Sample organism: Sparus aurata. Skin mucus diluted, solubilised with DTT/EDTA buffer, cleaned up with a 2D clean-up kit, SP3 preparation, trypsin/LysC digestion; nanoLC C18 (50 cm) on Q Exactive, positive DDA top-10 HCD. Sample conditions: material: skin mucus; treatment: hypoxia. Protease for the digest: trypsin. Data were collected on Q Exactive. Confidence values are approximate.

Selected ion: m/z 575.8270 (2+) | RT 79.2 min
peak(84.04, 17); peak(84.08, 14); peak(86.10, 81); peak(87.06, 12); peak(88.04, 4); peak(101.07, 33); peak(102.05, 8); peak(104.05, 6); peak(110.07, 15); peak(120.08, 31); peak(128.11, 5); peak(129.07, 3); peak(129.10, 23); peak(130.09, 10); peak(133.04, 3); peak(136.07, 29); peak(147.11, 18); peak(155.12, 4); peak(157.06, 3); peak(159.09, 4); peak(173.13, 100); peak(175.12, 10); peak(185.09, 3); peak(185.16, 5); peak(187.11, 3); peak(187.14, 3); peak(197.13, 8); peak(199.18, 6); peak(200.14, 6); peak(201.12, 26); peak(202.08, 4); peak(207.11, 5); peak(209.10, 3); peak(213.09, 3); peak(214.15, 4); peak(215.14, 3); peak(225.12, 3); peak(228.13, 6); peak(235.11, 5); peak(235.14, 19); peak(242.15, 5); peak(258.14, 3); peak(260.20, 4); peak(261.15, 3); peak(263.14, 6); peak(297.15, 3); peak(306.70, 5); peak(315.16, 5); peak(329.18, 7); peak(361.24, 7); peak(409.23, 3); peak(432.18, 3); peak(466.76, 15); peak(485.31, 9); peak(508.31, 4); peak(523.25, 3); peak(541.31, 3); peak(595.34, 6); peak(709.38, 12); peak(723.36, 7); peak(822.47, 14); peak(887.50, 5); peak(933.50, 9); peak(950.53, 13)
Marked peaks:
- 147.11: y1
- 260.20: y2
- 361.24: y3
- 508.31: y4
- 595.34: y5
- 709.38: y6
- 822.47: y7
- 950.53: y8
- 201.12: b2
- 329.18: b3
- 129.10: y1-H2O
- 130.09: y1-NH3
- 933.50: y8-NH3
- 466.76: y8-H2O(2+)
- 173.13: a2
- 187.14: TI-CO internal
- 197.13: TI-H2O internal
- 200.14: VQ-CO internal
- 202.08: NS internal
- 207.11: SF-CO internal
- 214.15: QL-CO internal
- 215.14: TI internal
- 228.13: VQ internal
- 235.11: SF internal
- 242.15: QL internal
- 297.15: LNS-H2O internal
- 315.16: LNS internal
- 84.04: imm(Q-NH3)
- 84.08: imm(K-NH3)
- 86.10: imm(L/I)
- 87.06: imm(N)
- 101.07: imm(Q)
- 120.08: imm(F)
Suggested sequence: TVQLNSFTIK
Chance of being right: 0.99
Elemental formula: C52H87N13O16
Monoisotopic mass: 1149.6394 Da
Error: +0.1 ppm
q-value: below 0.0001
Protein match: Ras-related protein Rab-25 (RAB25, A0A671W2J7)